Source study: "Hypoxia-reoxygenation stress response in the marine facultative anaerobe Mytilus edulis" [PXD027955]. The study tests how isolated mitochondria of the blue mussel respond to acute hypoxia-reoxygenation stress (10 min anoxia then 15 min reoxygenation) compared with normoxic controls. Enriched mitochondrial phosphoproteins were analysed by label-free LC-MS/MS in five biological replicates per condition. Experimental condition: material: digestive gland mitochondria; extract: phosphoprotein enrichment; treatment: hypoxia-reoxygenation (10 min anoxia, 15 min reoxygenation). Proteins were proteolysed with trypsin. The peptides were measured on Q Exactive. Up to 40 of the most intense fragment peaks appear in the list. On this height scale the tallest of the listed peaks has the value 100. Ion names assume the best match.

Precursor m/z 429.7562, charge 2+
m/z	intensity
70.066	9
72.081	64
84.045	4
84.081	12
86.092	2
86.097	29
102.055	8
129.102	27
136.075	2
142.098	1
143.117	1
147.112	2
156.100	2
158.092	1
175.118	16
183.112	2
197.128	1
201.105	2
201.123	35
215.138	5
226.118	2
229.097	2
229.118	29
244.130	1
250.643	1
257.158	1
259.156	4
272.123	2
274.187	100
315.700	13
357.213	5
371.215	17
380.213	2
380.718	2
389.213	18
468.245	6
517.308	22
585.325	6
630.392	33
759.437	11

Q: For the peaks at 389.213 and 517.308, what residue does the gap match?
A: Gap: 128.095 | Match: lysine (K) | Residue mass: 128.095

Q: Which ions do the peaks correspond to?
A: 175.118 y1 +R, 274.187 y2 +V, 389.213 y3 +D, 517.308 y4 +K, 259.156 y4^2, 630.392 y5 +I, 315.700 y5^2, 759.437 y6 +E, 229.118 b2 +VE, 585.325 b5 +IKD, 158.092 y1-NH3, 257.158 y2-NH3, 250.643 y4-NH3^2, 371.215 y6-H2O^2, 201.123 a2, 244.130 internal KD, 357.213 internal IKD, 72.081 immonium V, 84.045 immonium E-H2O, 84.081 immonium K-NH3, 86.097 immonium L/I, 102.055 immonium E

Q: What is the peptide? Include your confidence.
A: VEIKDVR
ID confidence: 0.99

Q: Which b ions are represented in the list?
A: b2 and b5.

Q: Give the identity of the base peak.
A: The m/z 274.187 peak is y2, meaning the last 2 residues (VR), charge 1+.

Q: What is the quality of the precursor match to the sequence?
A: The calculated m/z comes out at 429.7558, for an error of +0.9 ppm.

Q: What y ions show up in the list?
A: y1, y2, y3, y4, y5 and y6.